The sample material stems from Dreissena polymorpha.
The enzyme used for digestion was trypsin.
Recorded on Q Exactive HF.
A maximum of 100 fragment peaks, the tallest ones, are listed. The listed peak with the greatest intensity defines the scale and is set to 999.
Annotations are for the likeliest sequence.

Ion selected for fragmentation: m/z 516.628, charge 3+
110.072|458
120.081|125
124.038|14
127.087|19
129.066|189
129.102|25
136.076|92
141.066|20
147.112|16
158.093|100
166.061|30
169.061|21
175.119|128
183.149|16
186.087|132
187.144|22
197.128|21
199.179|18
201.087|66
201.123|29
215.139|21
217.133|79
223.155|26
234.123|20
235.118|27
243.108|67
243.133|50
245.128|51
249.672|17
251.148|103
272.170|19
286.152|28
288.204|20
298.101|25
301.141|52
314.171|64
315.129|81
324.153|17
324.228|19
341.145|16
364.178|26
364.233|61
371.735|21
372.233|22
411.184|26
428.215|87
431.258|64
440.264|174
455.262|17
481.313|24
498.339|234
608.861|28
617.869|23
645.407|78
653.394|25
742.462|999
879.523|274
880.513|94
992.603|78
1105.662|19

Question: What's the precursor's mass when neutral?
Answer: The value is 1546.862 Da, the product of (m/z − 1.00728) and 3.

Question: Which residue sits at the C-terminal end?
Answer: Arginine [R].

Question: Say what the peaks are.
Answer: y1 175.119 | y2 288.204 | y4 498.339 | y4^2+ 249.672 | y5 645.407 | y6 742.462 | y6^2+ 371.735 | y7 879.523 | y7^2+ 440.264 | y8 992.603 | y10^2+ 617.869 | y11^2+ 653.394 | b2 129.066 | b3 243.108 | y1-NH3 158.093 | y4-NH3 481.313 | y10-H2O^2+ 608.861 | AN internal 186.087 | AE internal 201.087 | EL-CO internal 215.139 | PF-CO internal 217.133 | IH-CO internal 223.155 | HP internal 235.118 | EL internal 243.133 | PF internal 245.128 | IH internal 251.148 | AEL internal 314.171 | NAE internal 315.129 | PLL internal 324.228 | LIH internal 364.233 | NAEL internal 428.215 | imm. H 110.072 | imm. F 120.081

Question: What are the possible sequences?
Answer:
1) GANAELIHPFPLLR [almost certain]

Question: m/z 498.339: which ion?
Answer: The signal at m/z 498.339 corresponds to y4, namely the last 4 residues (PLLR), charge 1+.

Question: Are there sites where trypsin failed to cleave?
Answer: No missed sites.

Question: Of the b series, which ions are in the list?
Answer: b2 and b3.